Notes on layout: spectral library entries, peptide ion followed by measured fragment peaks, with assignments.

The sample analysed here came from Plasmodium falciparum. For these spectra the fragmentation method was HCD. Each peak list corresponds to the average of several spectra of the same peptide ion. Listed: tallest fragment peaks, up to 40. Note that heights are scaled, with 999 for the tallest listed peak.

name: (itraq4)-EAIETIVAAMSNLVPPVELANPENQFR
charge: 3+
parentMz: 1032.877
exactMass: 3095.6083
productMz: [136.076, 173.518, 175.108, 175.119, 184.073, 197.128, 211.009, 228.134, 242.150, 291.215, 294.181, 315.166, 326.171, 345.189, 401.228, 423.224, 450.762, 485.278, 486.280, 521.798, 536.306, 564.289, 587.317, 670.357, 688.364, 721.390, 744.398, 755.887, 783.438, 790.385, 801.449, 900.518, 904.426, 971.554, 975.466, 1042.591, 1088.547, 1217.587, 1413.712, 1510.765]
i: [146, 126, 108, 73, 118, 80, 62, 67, 56, 155, 69, 76, 87, 56, 117, 124, 368, 73, 596, 403, 59, 82, 190, 137, 237, 102, 337, 999, 222, 248, 336, 370, 107, 315, 129, 266, 97, 77, 59, 432]
annotation: [null, null, null, "y1", null, "int. VP", null, "int. NL", "int. VAA", null, "int. VPP", "int. SNL", "int. PVE", "b2", null, "int. PPVE", null, null, null, null, "int. PPVEL", "y4", "b4", "b5-18", "b5", null, null, "y13^2", "b6-18", "y6", "b6", "b7", "y7", "b8", "y8", "b9", "y9", "y10", "y12", "y13"]
How sure: confident

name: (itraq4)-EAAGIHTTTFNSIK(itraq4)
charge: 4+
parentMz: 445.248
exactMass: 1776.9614
productMz: [110.072, 129.103, 136.077, 145.109, 149.046, 156.078, 157.062, 167.057, 173.130, 175.120, 185.094, 228.184, 239.116, 246.195, 260.139, 274.154, 289.214, 291.217, 301.202, 341.021, 348.205, 359.032, 362.203, 388.271, 389.724, 390.712, 403.722, 404.303, 412.727, 416.231, 432.232, 454.246, 473.253, 482.757, 486.760, 491.336, 495.765, 504.770, 558.343, 586.337]
i: [325, 44, 48, 131, 42, 30, 29, 53, 75, 29, 41, 27, 25, 69, 31, 47, 35, 999, 24, 82, 29, 213, 186, 39, 44, 34, 72, 226, 108, 31, 34, 88, 194, 47, 39, 74, 118, 75, 49, 147]
annotation: ["imm. H", null, null, "whole tag", null, null, null, null, null, null, null, null, "int. HT", null, null, "b1", null, "y1", null, null, null, null, "b6^2", null, null, null, "b7-18^2", "y2", "b7^2", "b3", null, "b8-18^2", "b4", null, null, "y3", null, "b9-18^2", "a5", "b5"]
How sure: confident

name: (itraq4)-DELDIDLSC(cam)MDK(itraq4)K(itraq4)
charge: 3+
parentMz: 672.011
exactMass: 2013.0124
productMz: [133.043, 136.076, 145.109, 175.119, 188.151, 201.124, 213.087, 217.082, 228.183, 229.118, 243.109, 245.077, 257.088, 260.136, 282.210, 291.215, 312.155, 344.145, 361.184, 389.180, 404.300, 419.310, 427.158, 473.189, 474.268, 485.259, 502.264, 503.368, 528.776, 563.413, 585.318, 617.291, 678.440, 715.449, 730.376, 809.481, 845.402, 935.463, 969.511, 1056.543]
i: [107, 214, 282, 176, 252, 228, 123, 119, 119, 208, 151, 283, 163, 484, 914, 943, 115, 149, 169, 447, 243, 326, 130, 109, 111, 136, 291, 219, 204, 630, 278, 999, 130, 422, 122, 130, 435, 125, 106, 168]
annotation: ["imm. C(cam)", null, "whole tag", null, null, "int. LS", null, null, null, "int. LD", null, null, null, "b1", "y2^2", "y1", null, "int. DID", "a2", "b2", null, null, null, null, "a3", "y5^2", "b3", null, "y6^2", "y2", "y7^2", "b4", "y3", null, "b5", "y4", "b6", null, "y5", "y6"]
How sure: confident

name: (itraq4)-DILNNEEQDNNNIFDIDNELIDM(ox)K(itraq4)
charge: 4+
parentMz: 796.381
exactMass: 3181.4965
productMz: [110.072, 129.103, 136.077, 145.109, 184.073, 185.057, 200.140, 201.124, 212.068, 216.099, 226.083, 228.135, 228.183, 229.094, 229.120, 230.078, 244.094, 260.138, 263.104, 291.216, 345.227, 359.121, 373.222, 374.254, 404.301, 405.260, 438.253, 458.312, 486.308, 489.282, 553.281, 600.351, 602.367, 666.365, 714.394, 715.453, 779.449, 843.437, 918.420, 972.482]
i: [180, 136, 527, 213, 126, 131, 165, 309, 181, 155, 171, 209, 146, 251, 257, 270, 311, 389, 140, 999, 124, 160, 608, 831, 177, 155, 556, 132, 574, 508, 626, 466, 378, 436, 361, 137, 204, 340, 150, 212]
annotation: [null, null, null, "whole tag", null, null, "int. LN-28", "int. DI-28", null, "int. NE-28", "int. NE-18", "int. LN", null, "int. NN", "int. DI", "int. DN", "int. NE", "b1", "int. FD", "y1", "a2", "int. DNE", "b2", "y2-64", null, null, "y2", "a3", "b3", "y3-64", "y3", "b4", "y4-64", "y4", "b5", "y5-64", "y5", "b6", null, "b7"]
How sure: confident

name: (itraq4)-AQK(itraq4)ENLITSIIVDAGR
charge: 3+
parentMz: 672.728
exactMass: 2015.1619
productMz: [175.119, 229.155, 284.161, 291.216, 303.178, 373.227, 416.252, 418.206, 429.247, 430.249, 471.792, 472.294, 472.793, 485.789, 486.291, 486.791, 517.274, 529.336, 542.333, 542.834, 543.334, 571.849, 584.852, 593.857, 619.363, 627.867, 628.368, 630.359, 637.373, 667.057, 684.911, 743.443, 830.475, 859.491, 931.523, 936.539, 972.576, 1002.491, 1044.608, 1085.660]
i: [86, 169, 48, 44, 521, 78, 67, 126, 89, 820, 61, 74, 601, 90, 120, 999, 240, 128, 38, 52, 360, 39, 154, 118, 145, 35, 233, 459, 130, 55, 99, 156, 313, 110, 614, 89, 110, 84, 129, 45]
annotation: ["y1", null, null, null, "y3", "b4^2", null, "y4", null, "b5^2", null, null, null, null, null, "b6^2", "y5", null, null, null, "b7^2", null, "b8-18^2", "b8^2", null, null, "b9-18^2", "y6", "b9^2", "precursor-17^3", "b10-18^2", "y7", "y8", "b5", "y9", null, "b6", null, "y10", "b7"]
How sure: confident